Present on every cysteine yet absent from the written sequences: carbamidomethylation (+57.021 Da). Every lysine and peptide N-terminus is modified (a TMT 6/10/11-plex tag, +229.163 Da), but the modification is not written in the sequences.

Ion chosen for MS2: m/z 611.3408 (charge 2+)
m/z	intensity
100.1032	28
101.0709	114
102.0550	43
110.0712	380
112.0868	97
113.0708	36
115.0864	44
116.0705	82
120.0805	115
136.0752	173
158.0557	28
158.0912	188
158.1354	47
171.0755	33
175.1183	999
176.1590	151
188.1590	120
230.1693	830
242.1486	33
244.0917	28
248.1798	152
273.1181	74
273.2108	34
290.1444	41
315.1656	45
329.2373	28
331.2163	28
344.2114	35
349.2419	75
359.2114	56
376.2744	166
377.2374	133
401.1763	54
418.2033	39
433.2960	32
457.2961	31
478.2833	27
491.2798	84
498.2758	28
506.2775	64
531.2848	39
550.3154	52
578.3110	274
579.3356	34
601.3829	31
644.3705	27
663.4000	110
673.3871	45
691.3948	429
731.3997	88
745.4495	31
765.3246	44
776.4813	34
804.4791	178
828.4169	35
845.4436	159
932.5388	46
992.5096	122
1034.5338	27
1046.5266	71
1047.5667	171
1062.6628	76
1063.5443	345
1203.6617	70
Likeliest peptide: FNSLIQDR
Chance of being right: 99%
Monoisotopic mass: 1220.6716 Da | Share of listed intensity explained: 63% | Protein match: WD repeat-containing protein 93 (NEMVEDRAFT_v1g240393, A7RSH1) | Location: 650-657 | Neutral mass: 1220.667 Da | Stretches of unproven order: none
Annotated peaks: 101.0709 (Q immonium) | 112.0868 (R-NH3 immonium) | 120.0805 (F immonium) | 158.0912 (y1-NH3) | 175.1183 (y1) | 230.1693 (cleaved tag) | 242.1486 (internal-IQ) | 244.0917 (internal-QD) | 273.1181 (y2-NH3) | 290.1444 (y2) | 315.1656 (internal-NSL) | 349.2419 (a1) | 377.2374 (b1) | 401.1763 (y3-NH3) | 418.2033 (y3) | 491.2798 (b2) | 531.2848 (y4) | 550.3154 (a3) | 578.3110 (b3) | 644.3705 (y5) | 663.4000 (a4) | 673.3871 (b4-H2O) | 691.3948 (b4) | 731.3997 (y6) | 776.4813 (a5) | 804.4791 (b5) | 828.4169 (y7-NH3) | 845.4436 (y7) | 932.5388 (b6) | 1047.5667 (b7)

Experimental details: Origin (species): Nematostella vectensis. Sample details: material: decellularized mesoglea (extracellular matrix). Proteins were digested with trypsin. Spectra from Q Exactive.